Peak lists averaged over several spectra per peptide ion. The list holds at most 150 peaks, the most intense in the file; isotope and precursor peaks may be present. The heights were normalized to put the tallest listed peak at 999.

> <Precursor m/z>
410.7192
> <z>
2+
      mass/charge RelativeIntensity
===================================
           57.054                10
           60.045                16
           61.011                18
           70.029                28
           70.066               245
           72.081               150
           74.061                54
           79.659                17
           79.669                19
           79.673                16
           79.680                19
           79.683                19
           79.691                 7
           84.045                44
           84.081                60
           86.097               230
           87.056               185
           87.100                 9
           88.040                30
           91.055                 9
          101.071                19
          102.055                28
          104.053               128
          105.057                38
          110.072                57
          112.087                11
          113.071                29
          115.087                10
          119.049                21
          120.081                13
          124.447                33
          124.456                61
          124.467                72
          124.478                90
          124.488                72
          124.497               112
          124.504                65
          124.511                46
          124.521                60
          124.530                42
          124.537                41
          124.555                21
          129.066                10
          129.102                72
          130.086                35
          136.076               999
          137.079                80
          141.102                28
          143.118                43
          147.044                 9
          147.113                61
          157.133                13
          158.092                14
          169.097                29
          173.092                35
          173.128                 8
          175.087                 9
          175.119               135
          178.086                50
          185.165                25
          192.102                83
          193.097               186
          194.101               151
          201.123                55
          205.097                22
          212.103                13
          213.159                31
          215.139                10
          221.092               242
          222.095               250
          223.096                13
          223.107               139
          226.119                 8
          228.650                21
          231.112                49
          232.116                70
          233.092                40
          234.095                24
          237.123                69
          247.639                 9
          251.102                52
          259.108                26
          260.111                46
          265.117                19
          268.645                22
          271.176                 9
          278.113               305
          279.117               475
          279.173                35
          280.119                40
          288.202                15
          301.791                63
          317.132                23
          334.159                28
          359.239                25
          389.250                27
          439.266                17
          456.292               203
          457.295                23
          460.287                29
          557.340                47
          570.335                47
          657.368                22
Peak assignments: 136.076 (immonium Y), 70.066 (immonium P), 86.097 (immonium L/I), 456.292 (y4), 87.056 (immonium N), 223.107 (a2), 175.119 (y1), 137.079 (immonium Y isotope), 251.102 (b2), 570.335 (y5), 233.092 (b2-H2O), 359.239 (y3), 457.295 (y4 isotope), 657.368 (y6), 228.650 (y4^2), 439.266 (y4-NH3), 60.045 (immonium S), 288.202 (y2), 158.092 (y1-NH3), 112.087 (immonium R-NH3), 87.100 (immonium L/I isotope), 271.176 (y2-NH3)
Best match: YSNPALR
Probability correct: 99%
Competing matches: -
Modified residues: none; Chemical formula: C36H57N11O11; Theoretical neutral mass: 819.4239 Da; Explained intensity: 36%

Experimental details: The material is from Escherichia coli. The technique used to fragment the peptides was HCD.